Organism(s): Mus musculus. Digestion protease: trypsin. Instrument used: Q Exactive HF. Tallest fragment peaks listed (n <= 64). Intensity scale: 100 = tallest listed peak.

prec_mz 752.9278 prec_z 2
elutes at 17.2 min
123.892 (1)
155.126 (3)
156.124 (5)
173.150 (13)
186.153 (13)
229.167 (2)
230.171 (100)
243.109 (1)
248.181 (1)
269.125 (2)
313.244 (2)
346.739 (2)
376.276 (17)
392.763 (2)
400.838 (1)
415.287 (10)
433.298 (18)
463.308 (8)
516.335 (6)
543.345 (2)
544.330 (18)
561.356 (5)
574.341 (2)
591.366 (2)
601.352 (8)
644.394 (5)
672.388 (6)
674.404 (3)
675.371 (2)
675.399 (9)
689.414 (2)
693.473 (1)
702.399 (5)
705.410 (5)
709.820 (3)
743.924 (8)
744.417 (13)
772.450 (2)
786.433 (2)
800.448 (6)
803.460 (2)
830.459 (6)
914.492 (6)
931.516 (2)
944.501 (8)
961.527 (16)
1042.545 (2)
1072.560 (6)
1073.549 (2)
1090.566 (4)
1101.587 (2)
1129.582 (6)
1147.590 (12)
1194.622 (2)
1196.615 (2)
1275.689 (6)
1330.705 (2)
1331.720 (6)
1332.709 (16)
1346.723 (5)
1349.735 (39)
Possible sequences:
1. K[TMT6plex]GEGTQNQGK[TMT6plex] (0.95)
Modified residues: a TMT 6/10/11-plex tag on K1 and a TMT 6/10/11-plex tag on K10
Explained intensity: 61%
Bond coverage: 9 of 9
Protein: Ribosome-binding protein 1 (Rrbp1, Q99PL5)
Measured neutral mass: 1503.841 Da
Order not fixed by the main ion series: none
What each peak is: 230.171 -> tag ion | 376.276 -> y1 | 415.287 -> b2 | 433.298 -> y2 | 516.335 -> a3 | 543.345 -> y3-H2O | 544.330 -> b3 | 561.356 -> y3 | 601.352 -> b4 | 674.404 -> a5 | 675.399 -> y4 | 702.399 -> b5 | 743.924 -> prec-H2O++ | 744.417 -> prec-NH3++ | 786.433 -> y5-NH3 | 803.460 -> y5 | 830.459 -> b6 | 944.501 -> b7 | 961.527 -> y7 | 1072.560 -> b8 | 1073.549 -> y8-NH3 | 1090.566 -> y8 | 1101.587 -> a9 | 1129.582 -> b9 | 1147.590 -> y9